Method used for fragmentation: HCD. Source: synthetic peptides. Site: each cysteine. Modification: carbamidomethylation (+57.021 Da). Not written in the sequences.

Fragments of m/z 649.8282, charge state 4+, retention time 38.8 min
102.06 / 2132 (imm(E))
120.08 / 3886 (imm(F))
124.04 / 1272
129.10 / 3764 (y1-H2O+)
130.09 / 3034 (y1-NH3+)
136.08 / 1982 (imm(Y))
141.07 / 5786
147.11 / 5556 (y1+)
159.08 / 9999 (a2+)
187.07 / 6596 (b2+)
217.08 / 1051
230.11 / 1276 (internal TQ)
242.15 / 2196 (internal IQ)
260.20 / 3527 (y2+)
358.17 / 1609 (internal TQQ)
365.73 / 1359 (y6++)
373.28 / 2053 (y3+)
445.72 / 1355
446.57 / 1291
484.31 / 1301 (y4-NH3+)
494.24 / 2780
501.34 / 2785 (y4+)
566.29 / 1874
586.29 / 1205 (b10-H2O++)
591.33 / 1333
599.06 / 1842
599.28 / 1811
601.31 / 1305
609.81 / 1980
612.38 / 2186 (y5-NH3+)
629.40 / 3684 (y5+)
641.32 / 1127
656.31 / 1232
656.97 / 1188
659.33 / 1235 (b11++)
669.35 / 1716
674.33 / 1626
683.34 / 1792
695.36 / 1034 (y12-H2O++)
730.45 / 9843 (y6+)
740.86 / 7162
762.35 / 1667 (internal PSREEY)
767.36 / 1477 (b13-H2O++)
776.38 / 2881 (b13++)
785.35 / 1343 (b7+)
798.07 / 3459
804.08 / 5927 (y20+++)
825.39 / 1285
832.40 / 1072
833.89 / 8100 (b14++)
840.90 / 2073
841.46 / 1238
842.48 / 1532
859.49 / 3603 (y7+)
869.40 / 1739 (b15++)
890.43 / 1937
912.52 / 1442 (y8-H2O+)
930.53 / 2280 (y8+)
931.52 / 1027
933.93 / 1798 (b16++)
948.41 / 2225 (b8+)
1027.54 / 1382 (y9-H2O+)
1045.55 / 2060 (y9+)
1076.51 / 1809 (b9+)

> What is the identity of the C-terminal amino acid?
Lysine, symbol K.

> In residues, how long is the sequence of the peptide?
Peptide length = 22 residues.

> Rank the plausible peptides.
{"GEPSREEYKIQSFDAETQQLLK": "near certain, 99%"}